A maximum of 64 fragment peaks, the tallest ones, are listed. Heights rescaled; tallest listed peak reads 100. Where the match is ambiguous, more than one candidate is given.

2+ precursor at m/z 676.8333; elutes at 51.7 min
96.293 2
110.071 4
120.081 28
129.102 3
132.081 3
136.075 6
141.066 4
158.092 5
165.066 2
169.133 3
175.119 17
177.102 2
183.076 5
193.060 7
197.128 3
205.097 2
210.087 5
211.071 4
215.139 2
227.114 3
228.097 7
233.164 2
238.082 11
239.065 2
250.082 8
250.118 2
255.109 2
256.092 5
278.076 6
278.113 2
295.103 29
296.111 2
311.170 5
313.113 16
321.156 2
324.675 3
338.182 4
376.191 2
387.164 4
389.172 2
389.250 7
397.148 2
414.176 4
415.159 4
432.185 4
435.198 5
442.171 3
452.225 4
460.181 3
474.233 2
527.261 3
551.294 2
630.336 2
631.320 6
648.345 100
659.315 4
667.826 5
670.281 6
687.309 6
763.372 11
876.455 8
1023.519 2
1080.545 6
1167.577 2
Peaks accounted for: 648.345 -> y5+, 120.081 -> Imm-F, 175.119 -> y1+, 313.113 -> b3-NH3+, 763.372 -> y6+, 876.455 -> y7+, 1080.545 -> y9+, 687.309 -> b6-H2O+, 136.075 -> Imm-Y, 631.320 -> y5-NH3+, 667.826 -> p-H2O++, 311.170 -> internal PVN, 435.198 -> y3-NH3+, 158.092 -> a1+, 256.092 -> b2-NH3+, 338.182 -> y2+, 452.225 -> y3+, 460.181 -> b4-NH3+, 169.133 -> internal PV-CO, 197.128 -> internal PV, 324.675 -> y5++, 1023.519 -> y8+, 255.109 -> b2-H2O+, 177.102 -> internal GF-CO, 250.118 -> internal NY-CO, 1167.577 -> y10+, 278.113 -> internal NY, 551.294 -> y4+, 321.156 -> y2-NH3+, 474.233 -> internal PVNY, 205.097 -> internal GF
Match: [Carbamidomethyl]-QSGFLDPVNYR, probability 0.90
Modified residues: carbamidomethylation on the N-terminus
Molecular formula: C60H89N17O19
Calculated monoisotopic mass: 1351.6521 Da
From protein: Outer membrane protein Slp (slp, P37194)
Species: Escherichia coli
Precursor neutral mass: 1351.652 Da
Residues the ladder does not order: none

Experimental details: The sample under study is from Escherichia coli. The digesting enzyme was trypsin. Data were collected with HCD fragmentation on Q Exactive.